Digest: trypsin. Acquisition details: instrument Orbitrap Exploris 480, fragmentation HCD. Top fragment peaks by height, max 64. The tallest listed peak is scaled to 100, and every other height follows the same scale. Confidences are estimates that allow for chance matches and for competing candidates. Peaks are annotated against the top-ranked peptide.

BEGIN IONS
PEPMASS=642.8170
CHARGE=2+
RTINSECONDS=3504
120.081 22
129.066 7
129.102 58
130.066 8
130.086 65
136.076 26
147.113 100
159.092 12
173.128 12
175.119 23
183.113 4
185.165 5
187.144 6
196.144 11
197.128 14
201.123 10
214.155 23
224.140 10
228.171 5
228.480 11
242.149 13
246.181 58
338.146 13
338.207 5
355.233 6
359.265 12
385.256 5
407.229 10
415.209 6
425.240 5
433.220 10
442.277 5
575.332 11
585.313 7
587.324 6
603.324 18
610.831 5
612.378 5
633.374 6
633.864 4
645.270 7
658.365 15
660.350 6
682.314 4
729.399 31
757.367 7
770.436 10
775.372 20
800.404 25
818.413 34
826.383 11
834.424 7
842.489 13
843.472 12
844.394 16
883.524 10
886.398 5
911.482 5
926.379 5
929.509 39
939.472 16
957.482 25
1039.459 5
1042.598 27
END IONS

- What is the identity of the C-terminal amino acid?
  The residue is lysine (K).

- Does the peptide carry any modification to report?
  Yes. What should be reported: trioxidation on C8.

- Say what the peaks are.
  y1 +K 147.113; y2 +V 246.181; y3 +L 359.265; y6 +GDC[Trioxidation] 682.314; b3 +EFR 433.220; b5 +GL 603.324; b6 +G 660.350; b7 +D 775.372; b8 +C[Trioxidation] 926.379; b9 +L 1039.459; y1-H2O 129.102; y1-NH3 130.086; y2-H2O 228.171; b3-H2O 415.209; b5-H2O 585.313; b7-H2O 757.367; a5 575.332; imm. F 120.081

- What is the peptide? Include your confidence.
  EFRGLGDC[Trioxidation]LVK (good, 90%)

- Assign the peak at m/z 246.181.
  m/z 246.181 is assigned as y2, that is, the last 2 residues (VK), charge 1+.

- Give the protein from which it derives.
  ADP/ATP translocase 2 (SLC25A5, P05141), residues 153 to 163 (other genes whose proteins hold it: 1).

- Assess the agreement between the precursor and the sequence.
  By calculation the m/z is 642.8163, which means an error of +1.1 ppm.

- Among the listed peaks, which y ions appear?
  y1, y2, y3 and y6.